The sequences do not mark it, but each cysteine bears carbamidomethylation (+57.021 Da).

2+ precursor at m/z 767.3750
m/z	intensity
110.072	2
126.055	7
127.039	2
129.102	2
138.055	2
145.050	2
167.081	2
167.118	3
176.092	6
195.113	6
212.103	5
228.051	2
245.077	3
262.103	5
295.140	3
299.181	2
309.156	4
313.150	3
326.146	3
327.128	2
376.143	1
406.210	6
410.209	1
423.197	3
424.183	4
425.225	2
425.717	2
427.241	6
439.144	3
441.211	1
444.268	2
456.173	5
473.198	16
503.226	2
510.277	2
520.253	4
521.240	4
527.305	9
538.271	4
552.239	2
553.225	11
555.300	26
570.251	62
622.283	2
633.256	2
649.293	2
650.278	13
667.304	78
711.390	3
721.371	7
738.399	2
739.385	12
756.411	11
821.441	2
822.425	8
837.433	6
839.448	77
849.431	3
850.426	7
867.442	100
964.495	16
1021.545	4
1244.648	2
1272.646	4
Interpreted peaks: y2 +NE at 262.103; y3 +N at 376.143; y4 +P at 473.198; y5 +P at 570.251; y6 +P at 667.304; b3 +RAA at 299.181; b4 +Q at 427.241; b5 +Q at 555.300; b7 +PS at 739.385; b8 +Q at 867.442; b9 +P at 964.495; b12 +PPN at 1272.646; y2-NH3 at 245.077; y4-NH3 at 456.173; y5-H2O at 552.239; y5-NH3 at 553.225; y6-H2O at 649.293; y6-NH3 at 650.278; b5-NH3 at 538.271; b7-H2O at 721.371; b8-H2O at 849.431; a5 at 527.305; a7 at 711.390; a8 at 839.448; a12 at 1244.648; internal-PP-CO at 167.118; internal-PP at 195.113; internal-PN at 212.103; internal-QPS-H2O at 295.140; internal-PPN at 309.156; internal-QPS at 313.150; internal-PNN at 326.146; internal-PPPN at 406.210; internal-PPNN at 423.197; internal-QQPS at 441.211; internal-PPPNN at 520.253
Possible peptides:
#1 RAAQQPSQPPPNNE | very high
PTMs: none | Theoretical neutral mass: 1532.7332 Da | Precursor mass error: +1.5 ppm | Matched intensity: 84% | Bond coverage: 9 of 13 | Observed mass: 1532.735 Da | Residues whose order the peaks leave open: R1-A3, P6-S7, N13-E14

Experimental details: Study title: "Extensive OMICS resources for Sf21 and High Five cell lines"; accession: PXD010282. Species in the dataset: Spodoptera frugiperda and Trichoplusia ni. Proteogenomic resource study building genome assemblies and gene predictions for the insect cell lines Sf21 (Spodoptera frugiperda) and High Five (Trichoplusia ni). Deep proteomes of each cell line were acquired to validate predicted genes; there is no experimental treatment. Recorded for this sample: strain: Sf21; material: cells; extract: tryptic peptides, high pH reversed-phase prefractionated; method: MaxQuant Andromeda peak list, HCD FTMS. Digestion of the proteins employed trypsin. Processing: isotope clusters collapsed and converted to charge 1; other peaks left as measured.